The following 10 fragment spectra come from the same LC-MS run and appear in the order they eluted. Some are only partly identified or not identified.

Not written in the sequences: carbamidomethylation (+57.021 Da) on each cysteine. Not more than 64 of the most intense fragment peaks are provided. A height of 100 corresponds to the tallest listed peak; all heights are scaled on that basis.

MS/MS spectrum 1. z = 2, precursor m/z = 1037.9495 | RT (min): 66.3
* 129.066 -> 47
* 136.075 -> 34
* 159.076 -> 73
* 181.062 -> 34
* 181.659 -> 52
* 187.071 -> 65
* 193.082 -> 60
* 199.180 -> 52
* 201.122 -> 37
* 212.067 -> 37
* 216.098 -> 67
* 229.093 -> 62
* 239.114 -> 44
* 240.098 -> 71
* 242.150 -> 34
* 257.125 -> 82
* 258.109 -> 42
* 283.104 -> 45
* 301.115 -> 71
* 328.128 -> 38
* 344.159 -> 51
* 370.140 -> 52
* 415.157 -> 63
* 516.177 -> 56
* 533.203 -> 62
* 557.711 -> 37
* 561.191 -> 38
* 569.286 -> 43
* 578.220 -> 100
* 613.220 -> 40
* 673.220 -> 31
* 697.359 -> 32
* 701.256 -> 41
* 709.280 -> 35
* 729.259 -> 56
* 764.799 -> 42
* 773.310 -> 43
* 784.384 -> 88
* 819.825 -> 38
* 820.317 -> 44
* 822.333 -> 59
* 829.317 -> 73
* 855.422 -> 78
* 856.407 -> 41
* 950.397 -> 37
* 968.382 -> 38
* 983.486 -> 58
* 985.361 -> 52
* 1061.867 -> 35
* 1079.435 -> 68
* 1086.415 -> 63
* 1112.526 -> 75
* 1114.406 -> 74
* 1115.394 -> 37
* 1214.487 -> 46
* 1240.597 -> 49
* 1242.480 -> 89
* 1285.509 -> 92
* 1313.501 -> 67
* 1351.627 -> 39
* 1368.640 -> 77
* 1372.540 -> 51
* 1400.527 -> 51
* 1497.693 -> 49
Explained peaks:
y2: 193.082
y10: 1112.526
y11: 1240.597
y12: 1368.640
y13: 1497.693
b2: 187.071
b3: 301.115
b4: 415.157
b5: 578.220
b9: 1114.406
b10: 1242.480
b11: 1313.501
b12: 1400.527
y12-NH3: 1351.627
b3-H2O: 283.104
b5-NH3: 561.191
a2: 159.076
a9: 1086.415
a11: 1285.509
a12: 1372.540
internal SQQ: 344.159
imm Y: 136.075
Peptide candidates:
* DANNYEQQEQASQQILSS and a sodium ion in place of a proton (+21.982 Da), position not fixed by the fragments (probable, 90%)

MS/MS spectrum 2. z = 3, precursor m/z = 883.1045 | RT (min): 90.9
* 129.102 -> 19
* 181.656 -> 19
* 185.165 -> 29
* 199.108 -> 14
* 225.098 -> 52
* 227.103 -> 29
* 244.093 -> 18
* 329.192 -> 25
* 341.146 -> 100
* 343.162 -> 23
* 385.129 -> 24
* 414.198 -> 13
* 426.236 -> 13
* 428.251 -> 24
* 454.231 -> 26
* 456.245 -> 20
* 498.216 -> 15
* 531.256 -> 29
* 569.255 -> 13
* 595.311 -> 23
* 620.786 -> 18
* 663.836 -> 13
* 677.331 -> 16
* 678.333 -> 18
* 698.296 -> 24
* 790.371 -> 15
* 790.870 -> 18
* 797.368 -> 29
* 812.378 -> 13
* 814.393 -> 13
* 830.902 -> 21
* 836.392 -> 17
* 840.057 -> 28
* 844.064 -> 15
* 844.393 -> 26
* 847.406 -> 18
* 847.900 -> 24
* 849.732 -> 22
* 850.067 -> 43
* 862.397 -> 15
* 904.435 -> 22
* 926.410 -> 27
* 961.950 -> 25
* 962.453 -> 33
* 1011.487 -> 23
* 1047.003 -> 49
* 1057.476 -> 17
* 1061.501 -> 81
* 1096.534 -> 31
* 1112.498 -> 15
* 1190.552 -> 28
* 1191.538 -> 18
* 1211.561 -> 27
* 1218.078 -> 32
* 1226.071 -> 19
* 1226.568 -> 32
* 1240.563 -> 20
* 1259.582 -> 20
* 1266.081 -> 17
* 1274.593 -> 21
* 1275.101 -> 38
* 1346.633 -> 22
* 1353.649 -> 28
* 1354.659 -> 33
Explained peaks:
y6: 836.392
y8: 1061.501
y8++: 531.256
y9: 1190.552
y11: 1346.633
y14++: 830.902
y16++: 961.950
y17++: 1011.487
y18++: 1047.003
y19++: 1096.534
y22++: 1218.078
b5: 456.245
a2: 185.165
a5: 428.251
internal DGA: 244.093
internal DGAV: 343.162
internal VEPQ: 454.231
y16++ isotope: 962.453
Peptide candidates:
* VLDGAVAVFDGKEGVEPQSEQVW[Dioxidation]R (unlikely, 35%)
* something else (likely, 65%)

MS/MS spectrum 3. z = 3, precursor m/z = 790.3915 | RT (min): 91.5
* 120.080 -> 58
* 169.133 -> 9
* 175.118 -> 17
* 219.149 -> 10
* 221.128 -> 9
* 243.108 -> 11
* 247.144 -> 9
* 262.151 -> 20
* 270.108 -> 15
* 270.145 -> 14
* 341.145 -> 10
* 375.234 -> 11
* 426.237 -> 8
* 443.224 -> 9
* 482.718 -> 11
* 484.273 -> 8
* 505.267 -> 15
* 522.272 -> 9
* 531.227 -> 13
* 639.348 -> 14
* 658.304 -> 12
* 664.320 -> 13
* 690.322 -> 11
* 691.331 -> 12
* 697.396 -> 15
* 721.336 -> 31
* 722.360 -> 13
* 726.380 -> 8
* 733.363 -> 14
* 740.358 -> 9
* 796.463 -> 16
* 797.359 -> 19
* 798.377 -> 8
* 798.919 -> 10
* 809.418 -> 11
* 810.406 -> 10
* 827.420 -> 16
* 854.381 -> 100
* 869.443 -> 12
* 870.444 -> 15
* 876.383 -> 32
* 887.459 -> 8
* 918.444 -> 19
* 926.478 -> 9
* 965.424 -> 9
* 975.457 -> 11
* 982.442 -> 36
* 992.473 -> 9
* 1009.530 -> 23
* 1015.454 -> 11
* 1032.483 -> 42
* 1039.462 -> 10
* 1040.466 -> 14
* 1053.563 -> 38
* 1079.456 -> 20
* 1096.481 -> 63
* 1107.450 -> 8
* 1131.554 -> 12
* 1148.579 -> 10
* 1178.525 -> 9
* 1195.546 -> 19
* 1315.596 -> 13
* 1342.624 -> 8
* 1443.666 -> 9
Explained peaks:
y1: 175.118
y2: 262.151
y3: 375.234
y4: 522.272
y6: 797.359
y7: 854.381
y8: 982.442
y9: 1096.481
y10: 1195.546
y11: 1342.624
y12: 1443.666
b5: 484.273
b8: 827.420
y6-CH4SO: 733.363
y8-CH4SO: 918.444
y8-NH3: 965.424
y8-H2O++: 482.718
y9-CH4SO: 1032.483
y9-NH3: 1079.456
y10-CH4SO: 1131.554
y10-NH3: 1178.525
b3-H2O: 270.145
b8-H2O: 809.418
b8-NH3: 810.406
b10-H2O: 1009.530
internal FV-CO: 219.149
internal QN: 243.108
internal FV: 247.144
internal PVTQ: 426.237
internal VTQN: 443.224
internal PVTQNV: 639.348
imm F: 120.080
Peptide candidates:
* LSSPVTQNVTFVNQGGW[Dioxidation]M[Oxidation]LSR (probable, 85%)
* something else (unlikely, 15%)

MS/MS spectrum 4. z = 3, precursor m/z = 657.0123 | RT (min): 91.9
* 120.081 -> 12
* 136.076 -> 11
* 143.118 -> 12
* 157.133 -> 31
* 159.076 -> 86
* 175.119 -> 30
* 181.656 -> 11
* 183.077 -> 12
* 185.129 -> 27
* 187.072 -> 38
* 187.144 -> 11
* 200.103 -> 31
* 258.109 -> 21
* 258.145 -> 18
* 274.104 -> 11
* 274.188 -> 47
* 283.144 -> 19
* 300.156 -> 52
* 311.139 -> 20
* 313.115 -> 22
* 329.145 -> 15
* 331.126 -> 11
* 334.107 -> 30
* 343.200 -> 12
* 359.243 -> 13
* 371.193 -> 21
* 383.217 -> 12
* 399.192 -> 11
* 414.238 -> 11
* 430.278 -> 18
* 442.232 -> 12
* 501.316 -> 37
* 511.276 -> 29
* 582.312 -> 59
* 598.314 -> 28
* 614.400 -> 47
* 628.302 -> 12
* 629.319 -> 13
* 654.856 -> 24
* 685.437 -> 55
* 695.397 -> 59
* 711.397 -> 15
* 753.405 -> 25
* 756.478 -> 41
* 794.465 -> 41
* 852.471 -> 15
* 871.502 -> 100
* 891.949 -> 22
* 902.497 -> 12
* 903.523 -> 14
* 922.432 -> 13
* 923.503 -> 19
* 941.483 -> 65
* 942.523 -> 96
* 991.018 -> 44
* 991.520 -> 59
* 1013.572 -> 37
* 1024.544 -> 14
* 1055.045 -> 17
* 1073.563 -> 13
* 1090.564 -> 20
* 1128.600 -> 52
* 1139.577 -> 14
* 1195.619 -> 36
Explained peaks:
y1: 175.119
y2: 274.188
y6: 753.405
y7: 852.471
y11: 1195.619
y11++: 598.314
y12++: 654.856
y13++: 711.397
b3: 334.107
Peptide candidates:
* MSDLTLLGSAQVNHLDVR (probable, 90%)

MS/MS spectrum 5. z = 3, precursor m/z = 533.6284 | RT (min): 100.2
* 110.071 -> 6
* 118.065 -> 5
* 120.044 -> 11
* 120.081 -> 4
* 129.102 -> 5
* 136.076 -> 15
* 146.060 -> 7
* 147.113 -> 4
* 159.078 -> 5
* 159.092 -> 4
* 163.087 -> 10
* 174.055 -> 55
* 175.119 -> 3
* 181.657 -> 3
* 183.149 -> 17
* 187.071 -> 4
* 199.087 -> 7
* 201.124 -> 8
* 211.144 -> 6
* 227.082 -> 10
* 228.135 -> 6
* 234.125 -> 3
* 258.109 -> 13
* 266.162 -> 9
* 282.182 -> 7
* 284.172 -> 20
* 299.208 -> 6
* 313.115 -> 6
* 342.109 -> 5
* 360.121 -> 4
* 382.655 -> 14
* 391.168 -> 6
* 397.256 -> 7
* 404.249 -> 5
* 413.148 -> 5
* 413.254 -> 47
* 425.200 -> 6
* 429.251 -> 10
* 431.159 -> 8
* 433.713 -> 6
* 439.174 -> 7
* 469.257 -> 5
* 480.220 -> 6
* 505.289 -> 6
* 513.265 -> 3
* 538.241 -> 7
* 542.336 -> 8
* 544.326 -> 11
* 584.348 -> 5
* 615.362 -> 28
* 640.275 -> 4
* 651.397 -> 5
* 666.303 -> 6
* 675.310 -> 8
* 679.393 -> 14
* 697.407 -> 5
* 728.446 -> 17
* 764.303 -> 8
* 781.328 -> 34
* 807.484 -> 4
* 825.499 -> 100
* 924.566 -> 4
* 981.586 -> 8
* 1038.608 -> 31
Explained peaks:
y1: 147.113
y2: 284.172
y3: 397.256
y4: 544.326
y5: 615.362
y6: 728.446
y7: 825.499
y7++: 413.254
y8: 924.566
y9: 981.586
y10: 1038.608
b7: 675.310
y1-H2O: 129.102
y2-H2O: 266.162
a1: 163.087
a2: 234.125
internal AD-CO: 159.078
internal PL-CO: 183.149
internal AD: 187.071
internal PL: 211.144
internal LGG: 228.135
internal ADA: 258.109
internal PLA: 282.182
internal PLAF: 429.251
internal AFIH: 469.257
internal PLAFI: 542.336
internal PLAFIH: 679.393
imm H: 110.071
imm F: 120.081
imm W: 159.092
Peptide candidates:
* W[Trp->Kynurenin]ADALGGVPLAFIHK (probable, 90%)

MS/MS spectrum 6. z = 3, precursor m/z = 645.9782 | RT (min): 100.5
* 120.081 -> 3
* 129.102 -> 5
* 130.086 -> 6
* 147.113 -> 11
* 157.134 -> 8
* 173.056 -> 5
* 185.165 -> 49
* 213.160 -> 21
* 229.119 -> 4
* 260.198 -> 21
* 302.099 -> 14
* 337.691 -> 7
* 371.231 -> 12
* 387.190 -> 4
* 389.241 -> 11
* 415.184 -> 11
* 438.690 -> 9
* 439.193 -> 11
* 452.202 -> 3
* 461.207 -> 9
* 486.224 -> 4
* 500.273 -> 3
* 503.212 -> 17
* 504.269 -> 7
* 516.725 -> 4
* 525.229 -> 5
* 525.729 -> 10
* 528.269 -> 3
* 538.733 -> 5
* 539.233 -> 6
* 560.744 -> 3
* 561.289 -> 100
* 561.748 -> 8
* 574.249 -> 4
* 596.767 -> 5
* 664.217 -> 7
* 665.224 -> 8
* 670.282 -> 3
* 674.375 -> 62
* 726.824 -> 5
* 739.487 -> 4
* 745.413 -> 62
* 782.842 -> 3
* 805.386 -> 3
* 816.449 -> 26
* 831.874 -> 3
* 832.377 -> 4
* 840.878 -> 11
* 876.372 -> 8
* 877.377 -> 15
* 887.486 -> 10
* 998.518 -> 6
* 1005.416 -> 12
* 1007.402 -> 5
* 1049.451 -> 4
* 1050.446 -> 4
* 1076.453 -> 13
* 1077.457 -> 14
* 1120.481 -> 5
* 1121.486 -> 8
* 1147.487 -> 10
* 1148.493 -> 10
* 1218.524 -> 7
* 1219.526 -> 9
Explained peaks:
y1: 147.113
y2: 260.198
y3: 389.241
y4: 504.269
y5: 561.289
y6: 674.375
y6++: 337.691
y7: 745.413
y8: 816.449
y9: 887.486
b2: 213.160
b10: 1120.481
y1-H2O: 129.102
y1-NH3: 130.086
y3-H2O: 371.231
y10-H2O: 998.518
a2: 185.165
internal GD: 173.056
internal VE: 229.119
internal GDE: 302.099
internal LGDE: 415.184
Peptide candidates:
* LVVELTPDEAAALGDELK and an iron(III) ion in place of three protons (+52.911 Da), position not fixed by the fragments (probable, 90%)

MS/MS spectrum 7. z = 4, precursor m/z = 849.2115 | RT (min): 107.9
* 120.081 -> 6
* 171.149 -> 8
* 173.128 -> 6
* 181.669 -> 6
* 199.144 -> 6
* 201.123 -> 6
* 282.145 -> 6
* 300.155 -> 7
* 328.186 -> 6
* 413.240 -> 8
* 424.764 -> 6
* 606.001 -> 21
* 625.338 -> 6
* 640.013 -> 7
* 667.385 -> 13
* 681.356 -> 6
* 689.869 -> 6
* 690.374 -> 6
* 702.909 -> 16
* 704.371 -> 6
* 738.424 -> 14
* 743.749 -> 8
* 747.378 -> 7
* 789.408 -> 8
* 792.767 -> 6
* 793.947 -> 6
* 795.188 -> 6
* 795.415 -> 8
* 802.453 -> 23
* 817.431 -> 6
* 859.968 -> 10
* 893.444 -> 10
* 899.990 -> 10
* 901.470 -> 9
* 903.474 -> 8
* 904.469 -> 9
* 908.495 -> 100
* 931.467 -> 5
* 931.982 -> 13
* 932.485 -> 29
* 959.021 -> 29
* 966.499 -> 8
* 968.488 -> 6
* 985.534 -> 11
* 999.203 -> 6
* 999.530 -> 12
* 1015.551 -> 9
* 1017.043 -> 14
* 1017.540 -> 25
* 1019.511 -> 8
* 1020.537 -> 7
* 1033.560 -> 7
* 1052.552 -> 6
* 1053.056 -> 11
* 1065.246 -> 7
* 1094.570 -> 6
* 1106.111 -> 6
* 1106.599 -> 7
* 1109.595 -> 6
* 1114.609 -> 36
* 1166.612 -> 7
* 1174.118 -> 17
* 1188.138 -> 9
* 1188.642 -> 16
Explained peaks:
y7++: 424.764
y12++: 667.385
y13++: 702.909
y14++: 738.424
y15++: 802.453
y16++: 859.968
y17++: 908.495
y17+++: 606.001
y18++: 959.021
y19++: 1015.551
y21++: 1114.609
y22++: 1188.138
y27+++: 999.203
y29+++: 1065.246
b2: 201.123
b10: 1166.612
y15-NH3++: 793.947
y17-NH3++: 899.990
y21-NH3++: 1106.111
a2: 173.128
internal PTT-H2O: 282.145
internal PTT: 300.155
internal PTTI: 413.240
imm F: 120.081
y27+++ isotope: 999.530
y22++ isotope: 1188.642
Peptide candidates:
* ISPTTIYDKFPTLTPDQAAGVITDAIVHRPR (probable, 90%)

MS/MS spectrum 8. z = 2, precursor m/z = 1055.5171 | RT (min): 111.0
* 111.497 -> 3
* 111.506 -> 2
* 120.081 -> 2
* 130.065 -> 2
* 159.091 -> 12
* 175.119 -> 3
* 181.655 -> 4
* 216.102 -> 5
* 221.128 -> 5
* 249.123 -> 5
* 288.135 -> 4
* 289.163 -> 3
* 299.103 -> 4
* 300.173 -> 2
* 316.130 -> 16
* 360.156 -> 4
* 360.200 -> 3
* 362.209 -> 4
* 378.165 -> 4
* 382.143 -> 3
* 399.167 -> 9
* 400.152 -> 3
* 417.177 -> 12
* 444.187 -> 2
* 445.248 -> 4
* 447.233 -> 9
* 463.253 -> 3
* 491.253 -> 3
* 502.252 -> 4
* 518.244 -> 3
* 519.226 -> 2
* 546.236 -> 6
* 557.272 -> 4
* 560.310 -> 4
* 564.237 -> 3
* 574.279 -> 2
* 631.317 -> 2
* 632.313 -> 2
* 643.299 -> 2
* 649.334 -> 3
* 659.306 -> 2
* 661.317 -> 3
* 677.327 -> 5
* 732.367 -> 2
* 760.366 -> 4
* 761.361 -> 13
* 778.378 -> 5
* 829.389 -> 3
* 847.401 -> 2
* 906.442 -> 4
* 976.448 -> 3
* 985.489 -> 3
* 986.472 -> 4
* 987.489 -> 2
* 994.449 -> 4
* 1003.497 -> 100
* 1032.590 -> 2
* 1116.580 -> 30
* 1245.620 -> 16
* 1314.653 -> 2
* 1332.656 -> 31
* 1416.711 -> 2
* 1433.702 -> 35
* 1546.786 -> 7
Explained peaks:
y1: 175.119
y2: 289.163
y3: 360.200
y4: 447.233
y5: 560.310
y7: 906.442
y8: 1003.497
y8++: 502.252
y9: 1116.580
y10: 1245.620
y12: 1433.702
y13: 1546.786
b2: 316.130
b3: 417.177
b5: 677.327
b6: 778.378
b8: 994.449
b11: 1332.656
y6-NH3: 761.361
y8-H2O: 985.489
y8-NH3: 986.472
b3-H2O: 399.167
b4-H2O: 546.236
b6-H2O: 760.366
b7-H2O: 847.401
b8-H2O: 976.448
b11-H2O: 1314.653
a2: 288.135
a5: 649.334
internal TF-CO: 221.128
internal TF: 249.123
internal ETF-H2O: 360.156
internal TFL: 362.209
internal ETF: 378.165
internal PQW[Dioxidation]: 444.187
internal TFLT: 463.253
internal ETFL: 491.253
internal LPQW[Dioxidation]: 557.272
imm F: 120.081
imm W: 159.091
Peptide candidates:
* WETFLTSELPQW[Dioxidation]LSANR (likely, 75%)
* something else (unlikely, 25%)

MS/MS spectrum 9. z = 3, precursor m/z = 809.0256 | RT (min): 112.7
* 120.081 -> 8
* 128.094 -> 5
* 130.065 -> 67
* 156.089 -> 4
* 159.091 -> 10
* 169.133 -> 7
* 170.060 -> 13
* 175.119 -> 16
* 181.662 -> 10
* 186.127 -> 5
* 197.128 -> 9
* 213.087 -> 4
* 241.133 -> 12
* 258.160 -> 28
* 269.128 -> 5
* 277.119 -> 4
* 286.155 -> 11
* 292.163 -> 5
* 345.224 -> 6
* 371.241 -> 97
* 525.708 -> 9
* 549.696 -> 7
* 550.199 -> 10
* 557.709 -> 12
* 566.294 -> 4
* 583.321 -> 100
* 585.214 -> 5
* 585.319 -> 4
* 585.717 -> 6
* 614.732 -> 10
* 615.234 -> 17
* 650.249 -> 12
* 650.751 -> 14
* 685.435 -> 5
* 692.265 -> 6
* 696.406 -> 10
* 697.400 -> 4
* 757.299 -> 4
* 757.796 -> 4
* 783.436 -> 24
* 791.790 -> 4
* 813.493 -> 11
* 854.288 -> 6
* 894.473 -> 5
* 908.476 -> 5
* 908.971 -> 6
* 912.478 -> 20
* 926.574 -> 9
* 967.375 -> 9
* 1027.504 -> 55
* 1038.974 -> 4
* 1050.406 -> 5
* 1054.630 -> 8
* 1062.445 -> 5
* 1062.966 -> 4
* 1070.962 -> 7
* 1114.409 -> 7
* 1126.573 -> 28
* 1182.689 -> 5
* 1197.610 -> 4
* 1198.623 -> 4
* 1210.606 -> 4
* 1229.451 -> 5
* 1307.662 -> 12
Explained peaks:
y1: 175.119
y3: 371.241
y5: 583.321
y5++: 292.163
y6: 696.406
y7: 783.436
y8: 912.478
y9: 1027.504
y10: 1126.573
y11: 1197.610
b2: 286.155
b7: 854.288
b8: 967.375
b9: 1114.409
y5-NH3: 566.294
y8-H2O: 894.473
b9-CH4SO: 1050.406
a2: 258.160
internal PV-CO: 169.133
internal PV: 197.128
internal PD: 213.087
imm W: 159.091
y11 isotope: 1198.623
Peptide candidates:
* WVASVEELM[Oxidation]NAVDESIPDPVR with an iron(III) ion in place of three protons (+52.911 Da); the site is not settled (probable, 90%)

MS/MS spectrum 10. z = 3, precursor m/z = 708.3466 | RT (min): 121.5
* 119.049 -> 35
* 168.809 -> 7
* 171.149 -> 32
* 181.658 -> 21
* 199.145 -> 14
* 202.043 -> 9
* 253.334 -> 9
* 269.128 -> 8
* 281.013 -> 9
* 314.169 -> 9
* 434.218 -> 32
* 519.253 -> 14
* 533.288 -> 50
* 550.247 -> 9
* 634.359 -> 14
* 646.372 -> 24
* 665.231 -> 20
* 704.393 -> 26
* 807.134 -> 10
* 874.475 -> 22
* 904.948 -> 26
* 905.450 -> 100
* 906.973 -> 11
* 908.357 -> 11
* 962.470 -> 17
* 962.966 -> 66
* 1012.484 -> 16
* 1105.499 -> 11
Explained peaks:
y4: 434.218
y5: 533.288
y6: 646.372
y8: 874.475
y16++: 905.450
y17++: 962.966
y18++: 1012.484
b2: 199.145
b3: 314.169
b6: 665.231
a2: 171.149
Peptide candidates:
* VVDPDDIETLQDLIVGAMR plus an aluminium ion in place of three protons (+23.958 Da), site not determined (possible, 40%)
* something else (possible, 60%)

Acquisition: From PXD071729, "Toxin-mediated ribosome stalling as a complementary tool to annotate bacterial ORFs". The material is from Mycobacterium tuberculosis H37Rv. Protease: trypsin. Spectrometer: Orbitrap Eclipse.